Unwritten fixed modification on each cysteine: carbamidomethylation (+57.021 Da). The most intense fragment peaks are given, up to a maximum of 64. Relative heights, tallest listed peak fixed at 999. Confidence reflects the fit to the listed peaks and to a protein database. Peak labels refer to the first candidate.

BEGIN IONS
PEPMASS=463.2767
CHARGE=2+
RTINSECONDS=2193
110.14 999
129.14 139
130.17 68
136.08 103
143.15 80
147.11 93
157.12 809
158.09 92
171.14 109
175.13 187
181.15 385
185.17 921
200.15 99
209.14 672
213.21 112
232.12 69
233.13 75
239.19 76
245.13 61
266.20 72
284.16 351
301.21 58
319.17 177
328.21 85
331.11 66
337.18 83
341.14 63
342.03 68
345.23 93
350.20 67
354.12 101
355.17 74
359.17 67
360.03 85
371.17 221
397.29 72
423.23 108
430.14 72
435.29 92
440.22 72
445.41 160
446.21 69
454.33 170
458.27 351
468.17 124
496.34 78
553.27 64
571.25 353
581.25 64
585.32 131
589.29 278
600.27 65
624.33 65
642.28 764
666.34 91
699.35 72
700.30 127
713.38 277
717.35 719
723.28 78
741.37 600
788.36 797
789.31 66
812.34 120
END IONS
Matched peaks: {"y1 +K": 147.11, "y3 +SH": 371.17, "y4 +S": 458.27, "y5 +L": 571.25, "y6 +A": 642.28, "y7 +V": 741.37, "b2 +AL": 185.17, "b4 +VA": 355.17, "b5 +L": 468.17, "y1-H2O": 129.14, "y3-NH3": 354.12, "y4-H2O": 440.22, "y5-H2O": 553.27, "y7-H2O": 723.28, "b4-H2O": 337.18, "a2": 157.12, "y2 or b3": 284.16, "precursor-H2O++": 454.33, "immonium H": 110.14}
Rank 1: ALVALSSHK
Estimated confidence: firm, 99%
Modifications: none | Error: -0.5 ppm | Bond coverage: 6 of 8 | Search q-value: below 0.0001

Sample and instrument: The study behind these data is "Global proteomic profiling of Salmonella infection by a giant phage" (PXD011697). Species sampled: Salmonella phage SPN3US. Experimental condition: material: cells; medium: M9CA medium with glucose. Proteins were digested with trypsin. Instrument | Orbitrap Fusion Lumos. Low-resolution MS/MS; allow 0.5 m/z on fragment masses.